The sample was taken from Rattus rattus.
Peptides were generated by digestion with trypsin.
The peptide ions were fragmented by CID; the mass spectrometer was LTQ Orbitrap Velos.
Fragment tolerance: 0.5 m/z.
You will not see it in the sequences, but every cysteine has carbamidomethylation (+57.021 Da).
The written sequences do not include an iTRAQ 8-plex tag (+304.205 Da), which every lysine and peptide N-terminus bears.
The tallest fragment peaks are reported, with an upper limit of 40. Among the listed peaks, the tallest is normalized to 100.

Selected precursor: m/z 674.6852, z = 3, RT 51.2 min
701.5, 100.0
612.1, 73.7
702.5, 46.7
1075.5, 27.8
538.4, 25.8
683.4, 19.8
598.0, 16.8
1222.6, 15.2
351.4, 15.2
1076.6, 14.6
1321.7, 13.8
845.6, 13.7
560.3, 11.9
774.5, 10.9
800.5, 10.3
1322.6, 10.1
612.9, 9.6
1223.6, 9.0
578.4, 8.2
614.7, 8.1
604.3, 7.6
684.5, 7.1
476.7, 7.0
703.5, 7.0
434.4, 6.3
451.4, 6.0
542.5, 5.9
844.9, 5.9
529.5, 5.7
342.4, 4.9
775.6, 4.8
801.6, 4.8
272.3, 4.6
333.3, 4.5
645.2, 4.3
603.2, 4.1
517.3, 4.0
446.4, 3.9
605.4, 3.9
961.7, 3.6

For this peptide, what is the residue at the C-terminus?
R, arginine.

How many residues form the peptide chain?
The peptide is 17 residues long.

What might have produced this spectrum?
- EGSPVADDFVPSALGTR (very strong, 99%)

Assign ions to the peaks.
y_3	333.3
y_7++	351.4
b_1	434.4
y_4	446.4
y_5	517.3
b_8-H2O++	529.5
b_8++	538.4
b_3-H2O	560.3
b_3	578.4
y_6	604.3
y_6 13C	605.4
b_9++	612.1
y_7-H2O	683.4
y_7	701.5
y_7 13C	702.5
b_5	774.5
b_5 13C	775.6
y_8	800.5
y_8 13C	801.6
b_6 or b_14++	845.6
b_8	1075.5
b_8 13C	1076.6
b_9	1222.6
b_9 13C	1223.6
b_10	1321.7
b_10 13C	1322.6

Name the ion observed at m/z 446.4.
m/z 446.4 corresponds to y_4, i.e. the last 4 residues (LGTR), charge 1+.